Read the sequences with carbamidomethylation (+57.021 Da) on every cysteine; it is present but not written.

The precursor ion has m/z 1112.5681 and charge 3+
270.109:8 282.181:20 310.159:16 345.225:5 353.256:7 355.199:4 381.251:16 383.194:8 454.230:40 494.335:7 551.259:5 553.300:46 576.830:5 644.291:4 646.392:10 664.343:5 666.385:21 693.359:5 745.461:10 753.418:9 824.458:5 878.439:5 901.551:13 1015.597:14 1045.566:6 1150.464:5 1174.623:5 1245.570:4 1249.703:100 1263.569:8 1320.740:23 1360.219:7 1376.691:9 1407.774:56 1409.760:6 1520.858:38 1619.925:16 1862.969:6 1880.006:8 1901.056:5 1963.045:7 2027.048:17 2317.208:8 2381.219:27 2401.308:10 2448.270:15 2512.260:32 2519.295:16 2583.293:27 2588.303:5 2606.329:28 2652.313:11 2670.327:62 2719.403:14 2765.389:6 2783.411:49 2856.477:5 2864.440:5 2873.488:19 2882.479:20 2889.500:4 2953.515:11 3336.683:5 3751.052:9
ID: GDPLAVLSAMK(bio)M(ox)EMVISAPHNGVVSTLAVR
Assignment confidence: 65%
Other candidates: GDPLAVLSAMK(bio)MEM(ox)VISAPHNGVVSTLAVR - 20%
Localization is not certain.
Organism: Sordaria macrospora
Peaks accounted for, taking the likeliest candidate: 270.109 -> b3 | 282.181 -> int(PLA) | 345.225 -> y3 | 355.199 -> a4 | 381.251 -> int(PLAV) | 383.194 -> b4 | 454.230 -> b5 | 494.335 -> int(PLAVL) | 553.300 -> b6 | 576.830 -> y11++ | 644.291 -> int(SAMK(bio)) | 646.392 -> y6 | 666.385 -> b7 | 745.461 -> y7 | 753.418 -> b8 | 824.458 -> b9 | 901.551 -> y9 | 1015.597 -> y10 | 1249.703 -> y12 | 1320.740 -> y13 | 1407.774 -> y14 | 1520.858 -> y15 | 1619.925 -> y16 | 1862.969 -> y18-NH3 | 1880.006 -> y18 | 1963.045 -> y19-CH4SO | 2027.048 -> y19 | 2317.208 -> y20-CH4SO | 2381.219 -> y20 | 2448.270 -> y21-CH4SO | 2512.260 -> y21 | 2519.295 -> y22-CH4SO | 2583.293 -> y22 | 2606.329 -> y23-CH4SO | 2652.313 -> y23-H2O | 2670.327 -> y23 | 2719.403 -> y24-CH4SO | 2765.389 -> y24-H2O | 2783.411 -> y24 | 2882.479 -> y25 | 2953.515 -> y26

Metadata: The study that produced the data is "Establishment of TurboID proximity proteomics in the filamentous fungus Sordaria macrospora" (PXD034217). Sample from Sordaria macrospora. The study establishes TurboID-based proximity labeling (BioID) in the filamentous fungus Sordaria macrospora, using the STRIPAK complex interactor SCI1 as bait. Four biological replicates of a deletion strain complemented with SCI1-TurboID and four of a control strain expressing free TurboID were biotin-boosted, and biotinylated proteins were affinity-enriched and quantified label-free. Experimental condition: material: mycelium; medium: Sordaria Westergaard's medium with 50 nM biotin and 40 mg/L arginine; time: 4 days growth; treatment: biotin boost 10 µM, 30 min; extract: biotin affinity purification (Strep-Tactin). Proteolysis: trypsin. Measured on Q Exactive HF. Peaks come from MaxQuant's processed lists, in which most multiply charged fragments are given as 1+.